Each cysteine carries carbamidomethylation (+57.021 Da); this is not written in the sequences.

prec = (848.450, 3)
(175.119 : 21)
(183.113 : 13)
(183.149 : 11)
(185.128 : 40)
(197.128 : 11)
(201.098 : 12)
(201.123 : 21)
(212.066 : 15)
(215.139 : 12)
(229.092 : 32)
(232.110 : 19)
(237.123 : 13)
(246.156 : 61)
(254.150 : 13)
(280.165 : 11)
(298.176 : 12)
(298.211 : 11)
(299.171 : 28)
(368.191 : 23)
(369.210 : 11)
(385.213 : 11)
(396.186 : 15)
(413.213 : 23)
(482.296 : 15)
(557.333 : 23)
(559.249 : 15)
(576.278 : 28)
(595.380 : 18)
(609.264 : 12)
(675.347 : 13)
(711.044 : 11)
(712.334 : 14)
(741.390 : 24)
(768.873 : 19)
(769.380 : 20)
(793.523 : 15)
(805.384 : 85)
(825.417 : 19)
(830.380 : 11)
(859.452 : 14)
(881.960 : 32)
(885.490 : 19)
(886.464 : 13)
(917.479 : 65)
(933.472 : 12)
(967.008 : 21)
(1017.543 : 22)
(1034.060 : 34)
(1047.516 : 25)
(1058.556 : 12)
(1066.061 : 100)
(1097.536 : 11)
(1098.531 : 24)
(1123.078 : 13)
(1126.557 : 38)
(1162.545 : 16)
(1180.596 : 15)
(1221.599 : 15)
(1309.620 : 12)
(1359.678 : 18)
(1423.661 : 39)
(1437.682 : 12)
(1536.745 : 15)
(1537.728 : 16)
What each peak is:
- y1, 175.119
- y2, 246.156
- y5, 609.264
- y7, 805.384
- y8, 933.472
- y9, 1047.516
- y10, 1162.545
- y11, 1309.620
- y12, 1423.661
- y12(2+), 712.334
- y13, 1536.745
- y13(2+), 768.873
- y14(2+), 825.417
- y15(2+), 881.960
- y16(2+), 917.479
- y17(2+), 967.008
- y18(2+), 1017.543
- y19(2+), 1066.061
- y20(2+), 1123.078
- b2, 185.128
- b3, 299.171
- b4, 413.213
- y7-64, 741.390
- y19-64(2+), 1034.060
- b4-17, 396.186
- int. TV-18, 183.113
- int. PV, 197.128
- int. NN-28, 201.098
- int. TV, 201.123
- int. NN, 229.092
- int. PTV-18, 280.165
- int. PTV, 298.176
- int. ALL, 298.211
- int. PTVA, 369.210
- int. PTVAL, 482.296
- int. PTVALL, 595.380
- y13(2+)+i, 769.380
Best match: LANNPTVALLINFDNKPVTM(+15.99)DAR 99%
Modified residues: oxidation on M20
Theoretical neutral mass: 2542.3214 Da
Explained intensity: 69%
From protein: alpha-glucosidase (A0A7M6URF2)
Measured neutral mass: 2542.328 Da

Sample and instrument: The material is from Nasonia vitripennis. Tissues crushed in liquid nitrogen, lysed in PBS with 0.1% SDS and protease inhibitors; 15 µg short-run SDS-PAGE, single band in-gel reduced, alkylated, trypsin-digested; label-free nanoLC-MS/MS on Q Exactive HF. The protease used was trypsin. Spectra were acquired on Q Exactive HF.